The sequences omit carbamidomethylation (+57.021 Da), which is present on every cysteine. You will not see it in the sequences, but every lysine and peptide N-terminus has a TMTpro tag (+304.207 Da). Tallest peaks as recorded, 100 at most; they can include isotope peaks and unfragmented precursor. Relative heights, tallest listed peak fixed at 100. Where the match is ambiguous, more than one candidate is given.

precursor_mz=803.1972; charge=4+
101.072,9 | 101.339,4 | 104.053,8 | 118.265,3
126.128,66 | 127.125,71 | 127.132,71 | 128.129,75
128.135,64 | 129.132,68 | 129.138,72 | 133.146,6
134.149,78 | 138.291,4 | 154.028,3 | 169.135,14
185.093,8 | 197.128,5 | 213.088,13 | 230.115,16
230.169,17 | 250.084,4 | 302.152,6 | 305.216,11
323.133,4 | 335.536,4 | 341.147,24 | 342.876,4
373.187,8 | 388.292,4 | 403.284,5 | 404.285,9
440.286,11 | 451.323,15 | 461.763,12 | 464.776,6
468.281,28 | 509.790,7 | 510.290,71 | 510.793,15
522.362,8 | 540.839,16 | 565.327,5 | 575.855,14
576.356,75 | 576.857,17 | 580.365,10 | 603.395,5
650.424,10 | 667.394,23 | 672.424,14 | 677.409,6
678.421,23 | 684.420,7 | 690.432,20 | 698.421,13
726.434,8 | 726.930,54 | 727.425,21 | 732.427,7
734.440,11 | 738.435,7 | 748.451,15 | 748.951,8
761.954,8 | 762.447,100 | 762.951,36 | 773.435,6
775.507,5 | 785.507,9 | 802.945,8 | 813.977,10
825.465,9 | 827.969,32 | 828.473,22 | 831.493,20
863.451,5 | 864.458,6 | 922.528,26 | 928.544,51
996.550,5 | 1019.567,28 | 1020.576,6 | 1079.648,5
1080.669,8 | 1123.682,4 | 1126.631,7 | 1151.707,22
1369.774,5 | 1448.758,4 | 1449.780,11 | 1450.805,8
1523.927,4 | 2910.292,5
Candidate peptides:
1) KQSGAAPFGAMPVPDQPPSASEK (0.99)
Modified residues: only the fixed ones
Monoisotopic mass: 3208.7372 Da
Explained intensity: 72%
Organism: Mus musculus
Observed mass: 3208.760 Da
Order not fixed by the main ion series: K1-A5, P7-F8, P12-Q16
Peak assignments: 101.07 [imm Q]; 104.05 [imm M]; 126.13 [reporter ion]; 127.13 [reporter ion]; 127.13 [reporter ion]; 128.13 [reporter ion]; 128.14 [reporter ion]; 129.13 [reporter ion]; 129.14 [reporter ion]; 133.15 [reporter ion]; 134.15 [reporter ion]; 169.14 [internal PV-CO]; 185.09 [internal PS]; 197.13 [internal PV]; 213.09 [internal PD]; 302.15 [internal PFG]; 305.22 [whole tag]; 341.15 [internal PDQ]; 373.19 [internal APFG]; 451.32 [y1]; 461.76 [y6^2]; 510.29 [y7^2]; 510.79 [y7^2 isotope]; 540.84 [b5^2]; 576.36 [b6^2]; 576.86 [b6^2 isotope]; 580.37 [y2]; 667.39 [y3]; 698.42 [b8^2]; 726.93 [b9^2]; 738.44 [y4]; 762.45 [b10^2]; 762.95 [b10^2 isotope]; 825.47 [y5]; 827.97 [b11^2]; 828.47 [b11^2 isotope]; 922.53 [y6]; 1019.57 [y7]; 1020.58 [y7 isotope]; 1080.67 [b5]; 1151.71 [b6]
Likely interfering peptide: YPIPPPDAK [z=2] - 522.36 [y2]; 678.42 [b3]; 734.44 [y4]; 831.49 [y5]; 928.54 [y6]

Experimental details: In terms of species, the sample is from Mus musculus. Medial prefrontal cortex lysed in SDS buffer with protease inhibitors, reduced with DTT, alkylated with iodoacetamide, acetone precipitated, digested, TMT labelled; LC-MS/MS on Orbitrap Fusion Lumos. Recorded for this sample: material: medial prefrontal cortex. Peptides were produced with trypsin as the protease. MS/MS acquired on Orbitrap Fusion Lumos.